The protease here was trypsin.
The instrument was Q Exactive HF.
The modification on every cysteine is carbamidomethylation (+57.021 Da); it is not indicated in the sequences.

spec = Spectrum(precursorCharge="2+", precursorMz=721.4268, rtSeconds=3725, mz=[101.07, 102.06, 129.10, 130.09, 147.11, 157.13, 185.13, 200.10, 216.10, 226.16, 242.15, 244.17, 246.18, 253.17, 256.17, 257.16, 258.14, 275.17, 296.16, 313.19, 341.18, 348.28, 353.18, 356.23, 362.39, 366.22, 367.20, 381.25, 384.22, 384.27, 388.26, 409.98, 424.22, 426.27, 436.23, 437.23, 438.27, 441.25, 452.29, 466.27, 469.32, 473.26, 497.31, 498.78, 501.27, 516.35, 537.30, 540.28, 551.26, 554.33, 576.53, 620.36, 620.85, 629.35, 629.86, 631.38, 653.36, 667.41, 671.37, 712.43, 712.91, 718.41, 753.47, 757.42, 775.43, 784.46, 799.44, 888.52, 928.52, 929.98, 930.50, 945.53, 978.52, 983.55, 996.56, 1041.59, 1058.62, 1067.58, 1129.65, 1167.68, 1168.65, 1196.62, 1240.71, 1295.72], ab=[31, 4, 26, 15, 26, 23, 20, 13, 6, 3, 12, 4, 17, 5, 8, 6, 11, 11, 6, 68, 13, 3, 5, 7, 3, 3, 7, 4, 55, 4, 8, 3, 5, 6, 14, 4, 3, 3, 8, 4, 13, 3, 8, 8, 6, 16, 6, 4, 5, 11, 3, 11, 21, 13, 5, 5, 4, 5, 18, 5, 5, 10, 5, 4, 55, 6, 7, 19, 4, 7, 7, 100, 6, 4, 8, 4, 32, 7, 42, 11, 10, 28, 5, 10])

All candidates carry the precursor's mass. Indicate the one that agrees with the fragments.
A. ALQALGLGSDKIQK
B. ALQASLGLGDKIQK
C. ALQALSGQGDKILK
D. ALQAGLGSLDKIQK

ALQALGLGSDKIQK, labeled A.

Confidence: 0.90
Annotation:
101.07,Imm-Q
129.10,y1-H2O
130.09,y1-NH3
147.11,y1
157.13,a2
185.13,b2
200.10,QA internal
242.15,LQ internal
257.16,y2-H2O
258.14,y2-NH3
275.17,y2
296.16,b3-NH3
313.19,b3
356.23,a4
366.22,b4-H2O
367.20,b4-NH3
384.22,b4
388.26,y3
426.27,LQAL internal
469.32,a5
473.26,y9^2+
497.31,b5
516.35,y4
537.30,b6-NH3
554.33,b6
620.36,y12-H2O^2+
620.85,y12-NH3^2+
629.35,y12^2+
631.38,y5
667.41,b7
712.43,parent-H2O^2+
712.91,parent-NH3^2+
718.41,y6
757.42,y7-H2O
775.43,y7
888.52,y8
928.52,y9-NH3
945.53,y9
1041.59,y10-NH3
1058.62,y10
1129.65,y11
1167.68,b12
1240.71,y12-NH3
1295.72,b13